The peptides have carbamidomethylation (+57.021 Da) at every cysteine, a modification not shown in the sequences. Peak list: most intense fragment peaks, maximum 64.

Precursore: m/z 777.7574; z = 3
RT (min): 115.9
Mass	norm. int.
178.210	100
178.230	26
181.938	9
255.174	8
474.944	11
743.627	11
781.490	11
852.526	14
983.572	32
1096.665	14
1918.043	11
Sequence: KQNSFVAEAM[+15.9949]LLMATILHLGK
Confidence in the match: 0.60
Next best: another sequence or form (confidence 0.40)
Measured neutral mass: 2330.250 Da
What each peak is: y7 (781.490), y8 (852.526), y9 (983.572), y10 (1096.665)

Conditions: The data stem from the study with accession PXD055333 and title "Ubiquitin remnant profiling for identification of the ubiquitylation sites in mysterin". The biological material was derived from Homo sapiens. Experimental condition: strain: HEK293T; material: cells; genotype: mysterin RING finger and RZ finger mutant (H4014N/H4509A) overexpression; extract: K-ε-GG ubiquitin remnant peptide enrichment. The protease used was trypsin. Instrument: Orbitrap Fusion Lumos; fragmentation: HCD.